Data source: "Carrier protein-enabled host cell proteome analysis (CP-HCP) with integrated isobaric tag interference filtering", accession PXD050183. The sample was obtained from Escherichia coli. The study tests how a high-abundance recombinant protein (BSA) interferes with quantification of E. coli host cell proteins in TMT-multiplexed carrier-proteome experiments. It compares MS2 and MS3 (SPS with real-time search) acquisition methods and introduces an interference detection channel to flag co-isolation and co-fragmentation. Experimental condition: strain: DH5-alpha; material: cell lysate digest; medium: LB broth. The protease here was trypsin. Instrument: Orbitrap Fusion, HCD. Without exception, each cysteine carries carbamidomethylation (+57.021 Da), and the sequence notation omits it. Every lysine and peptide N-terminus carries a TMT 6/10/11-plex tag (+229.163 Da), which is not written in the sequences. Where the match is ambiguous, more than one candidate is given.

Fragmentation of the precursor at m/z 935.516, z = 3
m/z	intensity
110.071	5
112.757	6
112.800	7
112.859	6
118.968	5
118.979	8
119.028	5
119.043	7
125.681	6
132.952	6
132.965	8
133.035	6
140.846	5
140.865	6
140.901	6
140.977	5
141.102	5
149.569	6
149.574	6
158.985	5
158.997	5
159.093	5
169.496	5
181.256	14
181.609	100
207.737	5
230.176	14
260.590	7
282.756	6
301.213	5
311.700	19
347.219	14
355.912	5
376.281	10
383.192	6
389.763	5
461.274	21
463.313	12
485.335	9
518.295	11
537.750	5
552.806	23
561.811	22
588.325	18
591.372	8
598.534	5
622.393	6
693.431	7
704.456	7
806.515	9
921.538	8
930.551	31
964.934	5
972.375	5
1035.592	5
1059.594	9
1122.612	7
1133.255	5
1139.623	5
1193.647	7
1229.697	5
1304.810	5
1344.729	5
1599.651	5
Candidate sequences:
- AIAHALDNSAPAVDGIEPELQSK (prob. 99%)
Elemental formula: C117[13C]8H204N30[15N]2O40; Theoretical neutral mass: 2803.5122 Da; Intensity explained: 46%; Backbone bonds with an ion: 17 of 22; Order not fixed by the main ion series: I2-A3, P11-V13, G15-I16, P18-E19
Peaks accounted for: 110.071 immonium H, 301.213 b1, 311.700 b4++, 347.219 b5++, 376.281 y1, 461.274 b7++, 463.313 y2, 485.335 b3, 518.295 b8++, 552.806 b9-H2O++, 561.811 b9++, 588.325 b10-H2O++, 591.372 y3, 622.393 b4, 693.431 b5, 704.456 y4, 806.515 b6, 921.538 b7, 930.551 y6, 1035.592 b8, 1059.594 y7, 1122.612 b9, 1193.647 b10, 1229.697 y9, 1344.729 y10